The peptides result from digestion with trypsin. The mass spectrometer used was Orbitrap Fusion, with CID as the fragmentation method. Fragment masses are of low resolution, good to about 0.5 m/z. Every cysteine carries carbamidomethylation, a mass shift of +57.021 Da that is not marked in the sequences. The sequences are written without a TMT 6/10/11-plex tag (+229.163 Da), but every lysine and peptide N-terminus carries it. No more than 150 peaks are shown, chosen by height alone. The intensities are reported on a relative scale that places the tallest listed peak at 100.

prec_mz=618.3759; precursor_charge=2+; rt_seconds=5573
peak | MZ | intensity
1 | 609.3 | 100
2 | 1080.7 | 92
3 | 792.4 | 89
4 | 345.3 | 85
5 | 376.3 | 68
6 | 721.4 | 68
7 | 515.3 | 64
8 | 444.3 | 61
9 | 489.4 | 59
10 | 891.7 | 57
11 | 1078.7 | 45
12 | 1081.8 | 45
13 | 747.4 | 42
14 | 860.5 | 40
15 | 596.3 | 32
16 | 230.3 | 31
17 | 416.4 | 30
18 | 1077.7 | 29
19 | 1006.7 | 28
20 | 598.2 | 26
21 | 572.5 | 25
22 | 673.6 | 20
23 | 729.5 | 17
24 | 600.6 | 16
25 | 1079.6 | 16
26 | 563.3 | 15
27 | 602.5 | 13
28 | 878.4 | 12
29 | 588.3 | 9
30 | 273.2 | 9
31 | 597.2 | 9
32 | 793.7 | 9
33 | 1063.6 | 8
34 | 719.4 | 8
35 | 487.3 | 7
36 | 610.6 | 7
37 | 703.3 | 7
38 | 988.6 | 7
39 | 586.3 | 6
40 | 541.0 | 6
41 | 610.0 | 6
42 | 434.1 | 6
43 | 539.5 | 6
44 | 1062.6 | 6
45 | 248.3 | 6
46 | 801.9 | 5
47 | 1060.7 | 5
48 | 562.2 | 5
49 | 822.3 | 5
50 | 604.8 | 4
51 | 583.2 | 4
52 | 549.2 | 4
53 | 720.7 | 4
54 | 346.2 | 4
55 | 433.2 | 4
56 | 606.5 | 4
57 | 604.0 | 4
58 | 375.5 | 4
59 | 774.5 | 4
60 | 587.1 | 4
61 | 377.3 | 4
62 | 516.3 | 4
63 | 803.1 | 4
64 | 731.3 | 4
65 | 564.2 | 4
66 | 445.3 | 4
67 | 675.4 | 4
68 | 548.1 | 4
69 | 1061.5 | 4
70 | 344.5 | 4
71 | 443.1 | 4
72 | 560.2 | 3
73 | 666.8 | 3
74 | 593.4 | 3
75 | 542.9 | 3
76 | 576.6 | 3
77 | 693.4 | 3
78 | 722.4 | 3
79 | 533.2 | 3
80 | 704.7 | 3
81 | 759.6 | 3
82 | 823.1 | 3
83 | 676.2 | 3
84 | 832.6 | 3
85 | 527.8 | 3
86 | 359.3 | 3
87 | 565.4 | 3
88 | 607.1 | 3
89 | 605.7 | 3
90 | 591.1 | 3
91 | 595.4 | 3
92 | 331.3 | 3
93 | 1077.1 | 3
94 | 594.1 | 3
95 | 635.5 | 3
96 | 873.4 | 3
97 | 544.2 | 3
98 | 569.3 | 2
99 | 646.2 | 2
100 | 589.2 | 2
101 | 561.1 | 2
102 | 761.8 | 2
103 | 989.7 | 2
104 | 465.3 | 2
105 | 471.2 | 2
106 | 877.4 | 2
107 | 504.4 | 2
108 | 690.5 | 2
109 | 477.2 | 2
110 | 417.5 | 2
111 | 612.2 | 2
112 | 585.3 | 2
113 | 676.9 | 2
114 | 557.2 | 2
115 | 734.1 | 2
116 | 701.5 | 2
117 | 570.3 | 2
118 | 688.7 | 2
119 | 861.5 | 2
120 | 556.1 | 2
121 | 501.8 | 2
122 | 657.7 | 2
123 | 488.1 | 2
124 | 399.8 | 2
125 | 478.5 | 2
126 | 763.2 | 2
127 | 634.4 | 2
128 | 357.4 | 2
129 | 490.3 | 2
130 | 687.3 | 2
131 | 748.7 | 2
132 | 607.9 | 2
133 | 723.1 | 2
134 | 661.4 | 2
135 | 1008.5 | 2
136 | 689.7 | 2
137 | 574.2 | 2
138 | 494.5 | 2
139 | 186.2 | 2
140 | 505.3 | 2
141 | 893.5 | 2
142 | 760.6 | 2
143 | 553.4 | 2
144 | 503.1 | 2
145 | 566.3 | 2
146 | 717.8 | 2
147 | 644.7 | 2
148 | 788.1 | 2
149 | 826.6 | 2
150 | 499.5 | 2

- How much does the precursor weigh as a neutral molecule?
  Using (m/z − 1.00728) × 2, the mass is 1234.737 Da.

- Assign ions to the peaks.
  376.3 (y1 +K), 489.4 (y2 +L), 721.4 (y4 +TM), 792.4 (y5 +A), 891.7 (y6 +V), 345.3 (b1 +D), 444.3 (b2 +V), 515.3 (b3 +A), 747.4 (b5 +TM), 860.5 (b6 +L), 359.3 (y1-NH3), 602.5 (y3-H2O), 598.2 (b4-H2O), 729.5 (b5-H2O), 416.4 (a2), 487.3 (a3), 719.4 (a5), 609.3 (precursor-H2O²⁺), 377.3 (y1+i), 445.3 (b2+i), 490.3 (y2+i), 516.3 (b3+i), 722.4 (y4+i), 861.5 (b6+i)

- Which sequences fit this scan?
  DVATMLK
Estimated confidence: 90%

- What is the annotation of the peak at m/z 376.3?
  m/z 376.3: y1, the last residue (K), charge 1+.

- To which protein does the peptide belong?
  tryptophan--tRNA ligase (PAPYR_5765, A0ABQ8UH60), residues 281 to 287.

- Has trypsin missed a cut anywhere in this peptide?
  No.